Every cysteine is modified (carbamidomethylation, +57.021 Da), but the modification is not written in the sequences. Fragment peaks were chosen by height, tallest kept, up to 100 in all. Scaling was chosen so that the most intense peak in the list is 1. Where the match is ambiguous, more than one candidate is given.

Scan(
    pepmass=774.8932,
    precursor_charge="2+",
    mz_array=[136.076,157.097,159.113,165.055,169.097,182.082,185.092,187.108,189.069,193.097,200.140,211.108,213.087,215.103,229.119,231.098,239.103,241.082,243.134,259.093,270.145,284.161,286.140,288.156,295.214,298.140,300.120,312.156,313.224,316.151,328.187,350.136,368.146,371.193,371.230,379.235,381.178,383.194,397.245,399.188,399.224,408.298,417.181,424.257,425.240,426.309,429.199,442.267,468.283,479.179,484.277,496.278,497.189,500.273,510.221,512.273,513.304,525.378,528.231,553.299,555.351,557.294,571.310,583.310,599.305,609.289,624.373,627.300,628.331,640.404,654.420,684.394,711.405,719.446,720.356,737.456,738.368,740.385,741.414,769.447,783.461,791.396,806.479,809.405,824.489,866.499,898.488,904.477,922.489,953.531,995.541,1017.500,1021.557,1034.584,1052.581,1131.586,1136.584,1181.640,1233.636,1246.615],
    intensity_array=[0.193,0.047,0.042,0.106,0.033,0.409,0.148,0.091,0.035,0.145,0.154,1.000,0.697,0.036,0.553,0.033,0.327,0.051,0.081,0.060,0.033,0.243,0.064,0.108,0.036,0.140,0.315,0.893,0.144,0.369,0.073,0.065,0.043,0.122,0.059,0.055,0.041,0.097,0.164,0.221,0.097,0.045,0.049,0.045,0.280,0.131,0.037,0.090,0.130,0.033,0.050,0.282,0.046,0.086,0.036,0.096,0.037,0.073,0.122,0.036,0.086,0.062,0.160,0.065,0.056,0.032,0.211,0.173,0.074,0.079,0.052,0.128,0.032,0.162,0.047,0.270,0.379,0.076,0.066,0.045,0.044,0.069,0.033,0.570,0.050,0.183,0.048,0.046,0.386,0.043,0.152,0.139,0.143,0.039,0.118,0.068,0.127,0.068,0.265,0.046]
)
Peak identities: y1 (182.082) | y2 (239.103) | y3 (368.146) | y4 (497.189) | y6 (738.368) | y7 (809.405) | y8 (922.489) | y9 (1021.557) | y10 (1136.584) | y11 (1233.636) | b2 (229.119) | b3 (316.151) | b5 (528.231) | b6 (627.300) | b7 (740.385) | b11 (1181.640) | y3-H2O (350.136) | y4-H2O (479.179) | y6-H2O (720.356) | y7-H2O (791.396) | y8-H2O (904.477) | b2-H2O (211.108) | b3-H2O (298.140) | b5-H2O (510.221) | b6-H2O (609.289) | b10-H2O (1034.584) | a3 (288.156) | a6 (599.305) | internal SP-CO (157.097) | internal VS-CO (159.113) | internal VS-H2O (169.097) | internal SP (185.092) | internal VS (187.108) | internal AK (200.140) | internal PD (213.087) | internal DV (215.103) | internal EE-CO (231.098) | internal EE-H2O (241.082) | internal IE (243.134) | internal EE (259.093) | internal VSP (284.161) | internal SPD (300.120) | internal PDV (312.156) | internal IAK (313.224) | internal DVI (328.187) | internal KIE (371.230) | internal VSPD (399.188) | internal DVIA (399.224) | internal PDVI (425.240) | internal IAKI (426.309) | internal IEEG (429.199) | internal AKIE (442.267) | internal PDVIA (496.278) | internal KIEE (500.273) | internal PDVIAK (624.373) | immonium Y (136.076)
Possible sequences:
1. [Acetyl]-SVSPDVIAKIEEGY (secure, 99%)
Calculated mass: 1547.7719 Da | Intensity explained: 74% | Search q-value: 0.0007 | Protein: Probable arginine kinase F46H5.3 (F46H5.3, Q10454) | Position in protein: 39-52 | Neutral mass: 1547.772 Da | Order not fixed by the main ion series: S1-V2, K9-I10

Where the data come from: The sample was obtained from Caenorhabditis elegans. The sample: strain: syp-4::ha(ie29); gfp::cosa-1(meIs8); genotype: HA-tagged SYP-4, GFP-tagged COSA-1; material: meiotic nuclei from germline; time: young adult (48 hours after L1); medium: peptone-enriched nematode growth medium with E. coli OP50; treatment: bait: anti-HA antibody (SYP-4::HA); extract: anti-HA immunoprecipitation, in-gel digestion. Cleavage enzyme: chymotrypsin.